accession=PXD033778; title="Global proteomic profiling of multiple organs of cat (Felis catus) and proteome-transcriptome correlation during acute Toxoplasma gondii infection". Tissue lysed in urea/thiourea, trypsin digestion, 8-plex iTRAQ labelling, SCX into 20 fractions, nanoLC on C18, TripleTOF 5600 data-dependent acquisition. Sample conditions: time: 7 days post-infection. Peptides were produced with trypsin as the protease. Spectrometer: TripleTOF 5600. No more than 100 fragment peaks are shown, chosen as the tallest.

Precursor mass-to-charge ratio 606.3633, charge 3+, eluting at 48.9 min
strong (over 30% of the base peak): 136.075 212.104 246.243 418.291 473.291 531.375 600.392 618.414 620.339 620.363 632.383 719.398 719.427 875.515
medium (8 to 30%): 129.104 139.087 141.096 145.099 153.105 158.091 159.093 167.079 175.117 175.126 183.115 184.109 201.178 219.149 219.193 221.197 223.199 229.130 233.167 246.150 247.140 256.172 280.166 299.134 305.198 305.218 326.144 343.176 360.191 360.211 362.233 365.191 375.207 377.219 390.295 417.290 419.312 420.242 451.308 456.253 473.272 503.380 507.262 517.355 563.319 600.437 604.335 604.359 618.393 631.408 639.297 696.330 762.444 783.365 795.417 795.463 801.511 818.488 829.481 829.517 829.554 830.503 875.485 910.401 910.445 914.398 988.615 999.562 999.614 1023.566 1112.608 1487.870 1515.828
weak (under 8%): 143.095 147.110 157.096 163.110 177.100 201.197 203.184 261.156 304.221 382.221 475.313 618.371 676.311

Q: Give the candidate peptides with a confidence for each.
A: [iTRAQ8plex]-LISPNLGVVFLNAR [99%]

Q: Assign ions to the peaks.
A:
y1: 175.117
y4: 473.291
y5: 620.363
y6: 719.427
y6^2: 360.211
y7: 818.488
y8: 875.515
b1: 418.291
b2: 531.375
b3: 618.414
b5: 829.517
b7: 999.614
y1-NH3: 158.091
y2-NH3: 229.130
y3-NH3: 343.176
y4-NH3: 456.253
b3-H2O: 600.392
a1: 390.295
a2: 503.380
a5: 801.511
internal SPN: 299.134

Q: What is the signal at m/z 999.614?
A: It is b7 at m/z 999.614: the first 7 residues (LISPNLG), charge 1+.

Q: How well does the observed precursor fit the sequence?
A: Calculated m/z 606.3699 implies an error of -10.8 ppm.

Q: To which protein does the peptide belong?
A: Microtubule associated protein 1S (MAP1S, A0ABI8ASN9), residues 328 to 341.

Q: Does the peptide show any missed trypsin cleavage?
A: None.